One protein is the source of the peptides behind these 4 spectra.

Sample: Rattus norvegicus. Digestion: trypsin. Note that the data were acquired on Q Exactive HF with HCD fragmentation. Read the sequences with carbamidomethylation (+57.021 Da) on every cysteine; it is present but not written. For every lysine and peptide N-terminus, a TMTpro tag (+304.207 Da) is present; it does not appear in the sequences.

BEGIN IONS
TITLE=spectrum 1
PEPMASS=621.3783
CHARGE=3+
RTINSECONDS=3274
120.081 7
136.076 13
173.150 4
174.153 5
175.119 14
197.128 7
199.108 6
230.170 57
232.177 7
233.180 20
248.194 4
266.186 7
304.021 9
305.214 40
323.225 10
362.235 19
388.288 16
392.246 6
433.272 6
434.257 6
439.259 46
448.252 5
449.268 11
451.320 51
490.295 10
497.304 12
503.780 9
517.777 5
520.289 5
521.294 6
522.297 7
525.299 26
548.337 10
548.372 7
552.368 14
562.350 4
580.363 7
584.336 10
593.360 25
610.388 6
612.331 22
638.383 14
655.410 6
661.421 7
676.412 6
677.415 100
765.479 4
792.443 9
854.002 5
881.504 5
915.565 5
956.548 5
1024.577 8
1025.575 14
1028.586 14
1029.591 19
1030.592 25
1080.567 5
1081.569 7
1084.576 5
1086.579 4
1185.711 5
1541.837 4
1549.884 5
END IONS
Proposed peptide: GYLKDPEK, 99%
Fragment matches:
451.320	y1+
580.363	y2+
677.415	y3+
792.443	y4+
362.235	b1+
525.299	b2+
638.383	b3+
1185.711	b5+
593.360	b5++
562.350	y2-H2O+
497.304	a2+
610.388	a3+
661.421	internal LKD
136.076	imm(Y)
305.214	tag ion

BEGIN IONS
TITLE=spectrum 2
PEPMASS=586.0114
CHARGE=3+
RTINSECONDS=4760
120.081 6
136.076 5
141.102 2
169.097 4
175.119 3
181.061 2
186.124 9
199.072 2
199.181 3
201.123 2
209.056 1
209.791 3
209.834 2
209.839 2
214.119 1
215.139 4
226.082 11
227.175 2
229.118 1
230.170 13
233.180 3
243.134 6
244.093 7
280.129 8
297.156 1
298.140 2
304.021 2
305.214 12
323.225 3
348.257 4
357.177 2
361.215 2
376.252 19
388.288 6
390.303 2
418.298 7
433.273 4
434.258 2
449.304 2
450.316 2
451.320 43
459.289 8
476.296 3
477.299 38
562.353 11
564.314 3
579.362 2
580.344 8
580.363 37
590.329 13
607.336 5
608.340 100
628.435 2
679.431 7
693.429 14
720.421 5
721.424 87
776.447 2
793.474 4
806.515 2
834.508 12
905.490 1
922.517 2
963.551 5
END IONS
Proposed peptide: ATMLIENVEK, 99%
Fragment matches:
451.320	y1+
580.363	y2+
679.431	y3+
793.474	y4+
922.517	y5+
376.252	b1+
477.299	b2+
608.340	b3+
721.424	b4+
834.508	b5+
963.551	b6+
562.353	y2-H2O+
776.447	y4-NH3+
905.490	y5-NH3+
459.289	b2-H2O+
590.329	b3-H2O+
348.257	a1+
449.304	a2+
693.429	a4+
806.515	a5+
186.124	internal NV-CO
199.181	internal LI-CO
201.123	internal VE-CO
214.119	internal NV
215.139	internal IE-CO
226.082	internal EN-H2O
227.175	internal LI
229.118	internal VE
243.134	internal IE
244.093	internal EN
357.177	internal IEN
305.214	tag ion

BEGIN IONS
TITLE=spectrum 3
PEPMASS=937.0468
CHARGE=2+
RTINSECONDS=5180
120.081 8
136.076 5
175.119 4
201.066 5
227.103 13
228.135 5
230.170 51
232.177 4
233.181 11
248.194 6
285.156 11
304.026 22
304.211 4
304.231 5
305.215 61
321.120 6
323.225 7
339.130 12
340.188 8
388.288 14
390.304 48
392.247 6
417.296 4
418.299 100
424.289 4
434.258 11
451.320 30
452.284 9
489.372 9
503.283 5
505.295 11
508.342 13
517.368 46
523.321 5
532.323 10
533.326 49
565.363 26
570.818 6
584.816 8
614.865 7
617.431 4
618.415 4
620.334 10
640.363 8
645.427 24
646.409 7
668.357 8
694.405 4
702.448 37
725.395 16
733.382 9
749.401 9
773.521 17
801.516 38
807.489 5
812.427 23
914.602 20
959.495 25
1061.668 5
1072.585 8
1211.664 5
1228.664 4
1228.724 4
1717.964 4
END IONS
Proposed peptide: LVQGVIFSCGGK, 99%
Fragment matches:
451.320	y1+
508.342	y2+
565.363	y3+
725.395	y4+
812.427	y5+
959.495	y6+
1072.585	y7+
1228.664	y9+
418.299	b1+
517.368	b2+
645.427	b3+
702.448	b4+
801.516	b5+
914.602	b6+
1061.668	b7+
390.304	a1+
489.372	a2+
617.431	a3+
773.521	a5+
228.135	internal VQ
285.156	internal VQG
120.081	imm(F)
305.215	tag ion

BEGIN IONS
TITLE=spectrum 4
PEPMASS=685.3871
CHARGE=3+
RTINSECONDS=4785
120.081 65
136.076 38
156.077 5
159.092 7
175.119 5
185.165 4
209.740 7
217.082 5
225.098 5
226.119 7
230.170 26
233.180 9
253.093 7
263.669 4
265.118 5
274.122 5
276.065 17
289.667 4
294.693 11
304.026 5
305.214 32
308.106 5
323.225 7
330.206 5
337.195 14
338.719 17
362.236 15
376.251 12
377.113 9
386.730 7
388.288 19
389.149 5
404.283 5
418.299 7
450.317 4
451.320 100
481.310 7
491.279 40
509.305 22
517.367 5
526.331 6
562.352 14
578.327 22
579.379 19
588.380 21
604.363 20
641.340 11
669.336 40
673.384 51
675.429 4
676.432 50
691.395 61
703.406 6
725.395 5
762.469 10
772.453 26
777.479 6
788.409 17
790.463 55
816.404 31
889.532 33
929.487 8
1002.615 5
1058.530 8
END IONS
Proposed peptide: ADISVVICDTPQK, 99%
Fragment matches:
451.320	y1+
579.379	y2+
676.432	y3+
338.719	y3++
777.479	y4+
376.251	b1+
491.279	b2+
604.363	b3+
691.395	b4+
790.463	b5+
889.532	b6+
1002.615	b7+
562.352	y2-NH3+
330.206	y3-NH3++
673.384	b4-H2O+
772.453	b5-H2O+
762.469	a5+
217.082	internal DT
226.119	internal PQ
274.122	internal IC
276.065	internal CD
377.113	internal CDT
389.149	internal ICD
305.214	tag ion

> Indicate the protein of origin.
Long-chain-fatty-acid--CoA ligase 5 (Acsl5, O88813).

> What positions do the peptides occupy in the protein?
ADISVVICDTPQK (178-190), ATMLIENVEK (191-200), LVQGVIFSCGGK (314-325), GYLKDPEK (503-510).

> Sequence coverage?
Sequence coverage: 43/683 residues, 6%.